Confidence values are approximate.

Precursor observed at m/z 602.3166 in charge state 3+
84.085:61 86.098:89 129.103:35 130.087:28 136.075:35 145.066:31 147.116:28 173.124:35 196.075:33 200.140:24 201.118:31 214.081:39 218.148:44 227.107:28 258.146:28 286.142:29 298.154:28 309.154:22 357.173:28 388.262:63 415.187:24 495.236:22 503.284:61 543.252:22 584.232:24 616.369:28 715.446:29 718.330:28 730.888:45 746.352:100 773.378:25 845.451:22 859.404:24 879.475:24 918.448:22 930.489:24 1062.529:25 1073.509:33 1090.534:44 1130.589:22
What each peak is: 86.098 [immonium L/I]; 129.103 [y1-H2O]; 130.087 [y1-NH3]; 200.140 [y2-H2O]; 214.081 [b3-H2O]; 218.148 [y2]; 286.142 [GEV internal]; 388.262 [y4]; 503.284 [y5]; 616.369 [y6]; 715.446 [y7]; 730.888 [y15²⁺]; 1062.529 [a12]; 1090.534 [b12]
Assignment: GSSLASRASSGEVLN(+0.98)GLAK (90%)
Mods: deamidation on N15
Formula: C74H129N23O29
Calculated mass: 1803.9327 Da
Intensity explained: 42%
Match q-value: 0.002
Taxon: Bacillus subtilis

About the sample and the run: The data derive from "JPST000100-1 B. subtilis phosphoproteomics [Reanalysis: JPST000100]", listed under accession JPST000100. Species sampled: Bacillus subtilis. Experimental condition: extract: phosphopeptide enrichment. The protease here was trypsin. Source instrument: TripleTOF 5600.